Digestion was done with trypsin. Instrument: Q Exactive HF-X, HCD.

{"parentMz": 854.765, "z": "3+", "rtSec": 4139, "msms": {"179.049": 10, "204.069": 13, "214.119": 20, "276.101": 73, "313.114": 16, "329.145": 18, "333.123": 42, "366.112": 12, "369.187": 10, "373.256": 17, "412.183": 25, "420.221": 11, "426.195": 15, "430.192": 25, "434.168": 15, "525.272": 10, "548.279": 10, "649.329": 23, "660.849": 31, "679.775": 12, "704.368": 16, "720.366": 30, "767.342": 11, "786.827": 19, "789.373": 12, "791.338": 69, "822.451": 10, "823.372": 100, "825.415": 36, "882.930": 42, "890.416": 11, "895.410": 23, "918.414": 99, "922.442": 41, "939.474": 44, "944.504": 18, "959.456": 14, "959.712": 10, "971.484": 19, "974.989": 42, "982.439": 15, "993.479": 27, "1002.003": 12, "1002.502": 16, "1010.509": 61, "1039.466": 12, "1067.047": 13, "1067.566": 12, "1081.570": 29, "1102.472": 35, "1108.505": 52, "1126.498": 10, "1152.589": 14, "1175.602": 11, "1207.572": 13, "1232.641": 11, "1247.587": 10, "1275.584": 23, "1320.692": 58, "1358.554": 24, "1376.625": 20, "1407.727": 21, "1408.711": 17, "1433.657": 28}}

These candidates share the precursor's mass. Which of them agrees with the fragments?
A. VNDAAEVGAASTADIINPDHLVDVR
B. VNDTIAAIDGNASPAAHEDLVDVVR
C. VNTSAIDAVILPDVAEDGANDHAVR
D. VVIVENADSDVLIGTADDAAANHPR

Final answer: B, VNDTIAAIDGNASPAAHEDLVDVVR. Matched b and y ions by option: 2 for A, 16 for B, 1 for C and 0 for D.

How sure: 0.99
Matched peaks:
214.119: b(2)
329.145: b(3)
373.256: y(3)
412.183: b(4)-H2O
430.192: b(4)
525.272: b(5)-H2O
660.849: y(12)++
704.368: y(13)++
825.415: y(16)++
882.930: y(17)++
939.474: y(18)++
944.504: y(8)
974.989: y(19)++
1002.003: y(20)-NH3++
1002.502: y(20)-NH3++ iso1
1010.509: y(20)++
1067.047: y(21)++
1081.570: y(9)
1320.692: y(12)
1407.727: y(13)